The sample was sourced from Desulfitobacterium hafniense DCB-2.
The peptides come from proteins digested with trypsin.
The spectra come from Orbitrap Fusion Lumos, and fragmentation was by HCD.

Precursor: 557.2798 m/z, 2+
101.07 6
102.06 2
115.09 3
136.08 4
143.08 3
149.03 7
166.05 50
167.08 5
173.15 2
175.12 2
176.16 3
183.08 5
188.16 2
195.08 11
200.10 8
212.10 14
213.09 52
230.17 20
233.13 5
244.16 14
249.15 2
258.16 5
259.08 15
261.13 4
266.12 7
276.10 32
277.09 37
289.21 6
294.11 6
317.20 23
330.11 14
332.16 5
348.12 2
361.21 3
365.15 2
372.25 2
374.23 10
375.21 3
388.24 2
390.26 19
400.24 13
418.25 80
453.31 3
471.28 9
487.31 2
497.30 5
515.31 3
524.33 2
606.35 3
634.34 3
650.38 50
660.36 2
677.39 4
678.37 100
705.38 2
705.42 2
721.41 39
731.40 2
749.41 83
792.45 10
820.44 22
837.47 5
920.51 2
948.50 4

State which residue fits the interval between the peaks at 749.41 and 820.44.
The two peaks differ by 71.03; this matches alanine (A), residue mass 71.04.

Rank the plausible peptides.
#1 [TMT6plex]-STPYAAQM[Oxidation], probability 99%

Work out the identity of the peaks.
* 101.07 = immonium Q
* 102.06 = y(1)-CH4SO+
* 115.09 = internal AA-CO
* 136.08 = immonium Y
* 143.08 = internal AA
* 166.05 = y(1)+
* 200.10 = internal AQ
* 230.17 = intact tag
* 233.13 = internal PY-CO
* 261.13 = internal PY
* 276.10 = y(2)-H2O+
* 277.09 = y(2)-NH3+
* 289.21 = a(1)+
* 294.11 = y(2)+
* 317.20 = b(1)+
* 332.16 = internal PYA
* 348.12 = y(3)-NH3+
* 365.15 = y(3)+
* 390.26 = a(2)+
* 400.24 = b(2)-H2O+
* 418.25 = b(2)+
* 487.31 = a(3)+
* 497.30 = b(3)-H2O+
* 515.31 = b(3)+
* 650.38 = a(4)+
* 660.36 = b(4)-H2O+
* 678.37 = b(4)+
* 721.41 = a(5)+
* 731.40 = b(5)-H2O+
* 749.41 = b(5)+
* 792.45 = a(6)+
* 820.44 = b(6)+
* 920.51 = a(7)+
* 948.50 = b(7)+

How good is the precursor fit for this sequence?
Error +6.8 ppm vs. calculated m/z 557.2760.

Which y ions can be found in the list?
y1, y2 and y3.